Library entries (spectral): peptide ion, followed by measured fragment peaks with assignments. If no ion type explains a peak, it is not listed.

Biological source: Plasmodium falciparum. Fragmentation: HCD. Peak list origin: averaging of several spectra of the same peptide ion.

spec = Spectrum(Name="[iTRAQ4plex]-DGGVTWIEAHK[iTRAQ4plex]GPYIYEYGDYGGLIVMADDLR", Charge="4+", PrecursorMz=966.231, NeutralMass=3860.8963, peaks=[(110.072, 10, "imm. H"), (136.076, 48, "imm. Y"), (145.109, 9, "whole tag"), (159.092, 9, "imm. W"), (175.119, 13, "y1"), (288.204, 67, "y2"), (336.119, 11, "internal YGD"), (403.231, 15, "y3"), (473.248, 15, "b4"), (518.260, 8, "y4"), (556.287, 11, "b5-H2O"), (574.296, 13, "b5"), (589.294, 30, "y5"), (600.648, 22, "b14³⁺"), (638.345, 31, "b15³⁺"), (692.698, 11, "b16³⁺"), (720.335, 77, "y6"), (735.713, 44, "b17³⁺"), (741.902, 19, "b11²⁺"), (760.377, 15, "b6"), (770.414, 12, "b12²⁺"), (790.070, 8, "b18³⁺"), (790.401, 17, "b18³⁺ M+1"), (819.404, 100, "y7"), (847.418, 67, "b20³⁺"), (873.462, 12, "b7"), (900.469, 24, "b14²⁺"), (901.774, 8, "b21³⁺"), (902.104, 16, "b21³⁺ M+1"), (920.778, 17, "b22³⁺"), (932.487, 68, "y8"), (939.786, 55, "b23³⁺"), (957.015, 30, "b15²⁺"), (977.484, 12, "b24³⁺"), (1002.497, 14, "b8"), (1038.547, 21, "b16²⁺"), (1045.571, 8, "y9"), (1073.546, 9, "b9"), (1102.595, 23, "y10"), (1103.063, 23, "b17²⁺"), (1159.615, 42, "y11"), (1270.620, 16, "b20²⁺"), (1322.679, 11, "y12"), (1409.181, 11, "b23²⁺")])
Reliability: 99%

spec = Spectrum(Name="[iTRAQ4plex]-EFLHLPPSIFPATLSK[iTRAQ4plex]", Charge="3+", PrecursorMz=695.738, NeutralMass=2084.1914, peaks=[(110.071, 29, "imm. H"), (141.102, 13, "internal PA-CO"), (145.109, 19, "whole tag"), (157.097, 7, "internal PS-CO"), (167.082, 8, "internal PS-H2O"), (167.118, 6, "internal PP-CO"), (169.097, 16, "internal PA"), (185.092, 11, "internal PS"), (195.113, 9, "internal PP"), (201.124, 7, "internal SI"), (215.140, 6, "internal TL"), (217.134, 6, "internal FP-CO"), (245.129, 6, "internal FP"), (252.135, 11, "internal PAT-H2O"), (264.135, 26, "internal PPS-H2O"), (270.145, 15, "internal PAT"), (274.152, 11, "b1"), (280.166, 9, "internal PSI-H2O"), (282.145, 26, "internal PPS"), (291.215, 75, "y1"), (298.177, 9, "internal PSI"), (336.186, 23, "b4²⁺"), (360.237, 5, "y2-H2O"), (371.733, 7, "y6-H2O²⁺"), (378.247, 73, "y2"), (380.739, 12, "y6²⁺"), (392.728, 15, "b5²⁺"), (395.229, 17, "internal LPPS"), (421.221, 33, "b2"), (441.254, 12, "b6²⁺"), (454.274, 6, "y7²⁺"), (491.332, 31, "y3"), (506.311, 22, "a3"), (524.292, 18, "b8-H2O²⁺"), (533.299, 12, "b8²⁺"), (534.305, 88, "b3"), (542.299, 12, "internal PPSIF"), (580.834, 9, "b9-H2O²⁺"), (592.380, 46, "y4"), (642.373, 6, "y11-H2O²⁺"), (643.370, 51, "a4"), (651.385, 39, "y11²⁺"), (663.419, 29, "y5"), (671.365, 100, "b4"), (742.460, 8, "y6-H2O"), (756.455, 9, "a5"), (760.470, 94, "y6"), (784.450, 56, "b5"), (907.539, 18, "y7")])
Reliability: 99%

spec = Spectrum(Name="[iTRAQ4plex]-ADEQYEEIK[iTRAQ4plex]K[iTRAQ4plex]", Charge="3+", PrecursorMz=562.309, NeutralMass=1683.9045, peaks=[(136.075, 16, "imm. Y"), (145.108, 32, "whole tag"), (291.215, 100, "y1"), (331.174, 36, "b2"), (338.751, 37, "y3²⁺"), (394.269, 18, "y4-H2O²⁺"), (403.274, 23, "y4²⁺"), (458.787, 12, "y5-H2O²⁺"), (460.215, 17, "b3"), (467.794, 14, "y5²⁺"), (549.324, 15, "y6²⁺"), (556.311, 25, "parent-H2O³⁺"), (556.637, 46, "parent-NH3³⁺"), (588.275, 50, "b4"), (604.347, 15, "y7-H2O²⁺"), (604.846, 18, "y7-NH3²⁺"), (613.356, 18, "y7²⁺"), (668.873, 9, "y8-H2O²⁺"), (676.496, 13, "y3"), (677.877, 25, "y8²⁺"), (697.851, 9, "b9²⁺"), (735.391, 12, "y9²⁺"), (751.339, 12, "b5"), (805.539, 10, "y4"), (880.385, 12, "b6"), (1009.422, 10, "b7")])
Reliability: 99%